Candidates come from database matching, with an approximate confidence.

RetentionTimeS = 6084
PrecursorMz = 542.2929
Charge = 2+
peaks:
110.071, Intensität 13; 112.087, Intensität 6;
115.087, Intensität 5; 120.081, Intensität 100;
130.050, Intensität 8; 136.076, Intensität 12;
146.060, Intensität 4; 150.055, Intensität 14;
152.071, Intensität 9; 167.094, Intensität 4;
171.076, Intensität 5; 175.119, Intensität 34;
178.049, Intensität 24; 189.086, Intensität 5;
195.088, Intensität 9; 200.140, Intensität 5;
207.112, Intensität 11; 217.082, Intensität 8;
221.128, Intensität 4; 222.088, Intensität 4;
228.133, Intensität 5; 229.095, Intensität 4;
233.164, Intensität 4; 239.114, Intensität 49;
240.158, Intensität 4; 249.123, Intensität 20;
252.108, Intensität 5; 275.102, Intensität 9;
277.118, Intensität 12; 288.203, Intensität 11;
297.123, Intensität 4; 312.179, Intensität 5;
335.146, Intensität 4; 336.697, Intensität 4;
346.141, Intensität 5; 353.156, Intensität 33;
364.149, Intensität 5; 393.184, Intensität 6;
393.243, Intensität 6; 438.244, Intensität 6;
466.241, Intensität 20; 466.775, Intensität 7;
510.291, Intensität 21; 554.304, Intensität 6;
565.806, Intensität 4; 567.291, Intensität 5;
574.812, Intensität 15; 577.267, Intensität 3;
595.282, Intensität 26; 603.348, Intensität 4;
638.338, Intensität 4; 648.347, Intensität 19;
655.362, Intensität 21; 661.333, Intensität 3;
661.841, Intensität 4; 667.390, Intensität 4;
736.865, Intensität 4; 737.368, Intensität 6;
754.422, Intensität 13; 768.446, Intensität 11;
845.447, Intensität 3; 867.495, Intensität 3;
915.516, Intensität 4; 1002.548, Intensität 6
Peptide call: TDISLLEHR (90%)
Modified residues: none
Explained intensity: 14%
Bonds covered: 6 of 8
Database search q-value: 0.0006
Protein match: Uromodulin (UMOD, P07911)
Location: 324-332
Species: Homo sapiens
Assigned peaks:
| m/z | ion |
|---|---|
| 175.12 | y1 |
| 312.18 | y2 |
| 554.30 | y4 |
| 667.39 | y5 |
| 754.42 | y6 |
| 867.50 | y7 |
| 217.08 | b2 |
| 189.09 | a2 |
| 110.07 | Imm-H |
| 112.09 | Imm-R-NH3 |

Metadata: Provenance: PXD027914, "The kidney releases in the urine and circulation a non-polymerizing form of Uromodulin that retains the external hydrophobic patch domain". Sample species: Homo sapiens. Sample details: material: urine; method: Orbitrap Exploris 480, FAIMS 3 compensation voltages, 180 min gradient. Proteolytic enzyme: trypsin. Ions fragmented via HCD.